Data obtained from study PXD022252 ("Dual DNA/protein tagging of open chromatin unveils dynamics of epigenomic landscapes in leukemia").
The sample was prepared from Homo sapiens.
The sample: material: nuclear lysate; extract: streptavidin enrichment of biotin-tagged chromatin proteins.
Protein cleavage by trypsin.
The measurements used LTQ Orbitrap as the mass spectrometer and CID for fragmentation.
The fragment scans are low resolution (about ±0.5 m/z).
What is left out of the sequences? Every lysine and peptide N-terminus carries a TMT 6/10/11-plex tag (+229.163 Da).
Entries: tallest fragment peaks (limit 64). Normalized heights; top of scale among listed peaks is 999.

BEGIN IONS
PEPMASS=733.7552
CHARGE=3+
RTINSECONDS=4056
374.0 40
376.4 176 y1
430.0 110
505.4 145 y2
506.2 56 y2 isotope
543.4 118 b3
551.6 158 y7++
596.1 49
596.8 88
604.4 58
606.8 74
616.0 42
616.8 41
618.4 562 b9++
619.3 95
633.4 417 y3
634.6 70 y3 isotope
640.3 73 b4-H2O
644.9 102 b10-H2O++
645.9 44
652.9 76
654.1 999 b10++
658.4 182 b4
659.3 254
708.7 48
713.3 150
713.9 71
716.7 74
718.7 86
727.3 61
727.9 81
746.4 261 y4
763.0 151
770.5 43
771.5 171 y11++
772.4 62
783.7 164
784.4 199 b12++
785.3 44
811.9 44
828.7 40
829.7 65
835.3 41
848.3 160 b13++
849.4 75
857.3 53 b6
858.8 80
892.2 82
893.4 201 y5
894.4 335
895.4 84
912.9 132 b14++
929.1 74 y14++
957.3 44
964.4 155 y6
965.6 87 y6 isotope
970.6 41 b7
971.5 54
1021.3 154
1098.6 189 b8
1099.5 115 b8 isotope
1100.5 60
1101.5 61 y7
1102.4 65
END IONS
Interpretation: ISIN(+0.98)QALQHAFIQEK
Probability: 98%
Elemental formula: C94[13C]8H165N23[15N]2O28
Bonds covered: 12 of 14
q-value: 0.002
Protein: Serine/threonine-protein kinase PRP4 homolog (PRP4K, Q13523)
Protein's organism: Homo sapiens
Neutral mass: 2198.244 Da